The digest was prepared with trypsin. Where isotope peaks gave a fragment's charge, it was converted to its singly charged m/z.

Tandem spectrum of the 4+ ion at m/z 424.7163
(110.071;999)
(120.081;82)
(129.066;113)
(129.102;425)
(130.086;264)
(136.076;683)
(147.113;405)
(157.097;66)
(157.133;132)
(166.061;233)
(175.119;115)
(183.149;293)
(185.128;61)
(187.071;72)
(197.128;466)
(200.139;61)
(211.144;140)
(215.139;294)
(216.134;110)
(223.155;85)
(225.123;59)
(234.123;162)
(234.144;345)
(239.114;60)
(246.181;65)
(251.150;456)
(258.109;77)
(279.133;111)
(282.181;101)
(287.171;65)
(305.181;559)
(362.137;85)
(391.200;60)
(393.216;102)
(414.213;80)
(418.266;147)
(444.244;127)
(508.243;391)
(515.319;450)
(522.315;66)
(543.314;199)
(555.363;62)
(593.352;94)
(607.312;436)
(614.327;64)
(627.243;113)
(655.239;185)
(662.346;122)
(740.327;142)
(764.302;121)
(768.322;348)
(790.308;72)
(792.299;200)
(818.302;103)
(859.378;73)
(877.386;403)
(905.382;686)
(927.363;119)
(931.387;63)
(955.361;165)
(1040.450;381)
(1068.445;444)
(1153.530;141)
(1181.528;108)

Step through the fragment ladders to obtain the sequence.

Precursor (4+) at m/z 424.7163: neutral mass 1694.836 Da.

We read the y series from the C-terminus, starting from water plus a proton (19.018):
y1 147.113: +128.095 = K
y2 234.144: +87.031 = S
y3 305.181: +71.037 = A
y4 418.266: +113.085 = L/I
y5 515.319: +97.053 = P
Subtract the last y ion from the whole peptide (MH+): 1180.52 = an open gap

b ions, from the N-terminus, starting at a proton (1.007):
b2 251.150: +250.143 = tentatively H + L/I, order unknown
b3 414.213: +163.063 = Y
b 768.322: +354.109 = an open gap
b 905.382: +137.060 = H
b 1068.445: +163.063 = Y
b 1181.528: +113.083 = L/I

What the steps support is [gap 250.143]Y[gap 354.109]HYLPLASK; they leave the rest open. Mass does not tell L from I, so L stands for either.

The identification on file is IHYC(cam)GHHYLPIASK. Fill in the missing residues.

IH weighs 250.143, for the gap of 250.143.
C(cam)GH weighs 354.111, for the gap of 354.109.
Peptide mass: 1694.835 Da (calculated).

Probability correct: 0.99
Peak labels: 110.071 imm H, 905.382 b7, 136.076 imm Y, 305.181 y3, 251.150 b2, 515.319 y5, 1068.445 b8, 129.102 y1-18, 147.113 y1, 877.386 a7, 1040.450 a8, 768.322 b6, 234.144 y2, 183.149 int LP-28, 130.086 y1-17, 418.266 y4, 740.327 a6, 1153.530 a9, 211.144 int LP, 157.133 int IA-28, 216.134 y2-18, 1181.528 b9, 282.181 int PIA, 223.155 a2, 414.213 b3, 287.171 y3-18, 185.128 int IA